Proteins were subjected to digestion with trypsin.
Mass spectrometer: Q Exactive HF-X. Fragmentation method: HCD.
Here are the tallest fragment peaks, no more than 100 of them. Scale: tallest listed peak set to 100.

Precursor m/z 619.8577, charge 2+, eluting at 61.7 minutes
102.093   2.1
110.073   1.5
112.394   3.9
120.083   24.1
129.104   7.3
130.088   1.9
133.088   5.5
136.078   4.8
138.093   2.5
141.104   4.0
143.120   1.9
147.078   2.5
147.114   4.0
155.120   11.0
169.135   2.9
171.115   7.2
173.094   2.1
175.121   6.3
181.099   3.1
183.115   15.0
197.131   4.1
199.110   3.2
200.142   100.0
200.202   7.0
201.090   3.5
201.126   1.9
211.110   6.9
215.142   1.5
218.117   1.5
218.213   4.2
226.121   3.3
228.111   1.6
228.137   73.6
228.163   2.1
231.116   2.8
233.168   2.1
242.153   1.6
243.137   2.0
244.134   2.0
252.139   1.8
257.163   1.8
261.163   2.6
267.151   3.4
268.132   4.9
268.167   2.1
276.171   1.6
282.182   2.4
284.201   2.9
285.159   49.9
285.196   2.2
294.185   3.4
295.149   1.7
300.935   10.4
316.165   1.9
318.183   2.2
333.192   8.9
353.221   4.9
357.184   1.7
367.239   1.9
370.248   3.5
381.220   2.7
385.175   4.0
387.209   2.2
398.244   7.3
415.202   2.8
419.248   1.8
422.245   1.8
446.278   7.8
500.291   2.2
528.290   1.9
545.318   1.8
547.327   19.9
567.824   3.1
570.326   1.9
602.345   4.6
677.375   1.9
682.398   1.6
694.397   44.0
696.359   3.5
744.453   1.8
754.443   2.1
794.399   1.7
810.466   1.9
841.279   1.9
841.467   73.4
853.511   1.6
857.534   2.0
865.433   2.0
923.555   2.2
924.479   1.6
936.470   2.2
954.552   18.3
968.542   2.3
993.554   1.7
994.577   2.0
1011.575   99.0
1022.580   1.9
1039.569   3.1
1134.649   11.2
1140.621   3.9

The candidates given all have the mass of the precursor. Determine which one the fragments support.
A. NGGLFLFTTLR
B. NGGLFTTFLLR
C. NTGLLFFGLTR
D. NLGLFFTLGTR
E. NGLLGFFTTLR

Candidate D: NLGLFFTLGTR. For the b and y ions, the match counts are 1 for A, 1 for B, 3 for C, 13 for D and 5 for E.

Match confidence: 99%
Fragment annotation: [(120.083, "imm. F"), (143.120, "internal LG-CO"), (171.115, "internal LG"), (175.121, "y1"), (197.131, "internal TL-H2O"), (200.142, "a2"), (211.110, "b2-NH3"), (215.142, "internal TL"), (228.137, "b2"), (233.168, "internal LF-CO"), (257.163, "a3"), (261.163, "internal LF"), (267.151, "b3-H2O"), (268.132, "b3-NH3"), (276.171, "y2"), (284.201, "internal LGL"), (285.159, "b3"), (295.149, "internal FF"), (316.165, "y3-NH3"), (318.183, "internal GLF"), (333.192, "y3"), (370.248, "a4"), (381.220, "b4-NH3"), (398.244, "b4"), (446.278, "y4"), (528.290, "b5-NH3"), (545.318, "b5"), (547.327, "y5"), (677.375, "y6-NH3"), (694.397, "y6"), (841.467, "y7"), (954.552, "y8"), (1011.575, "y9")]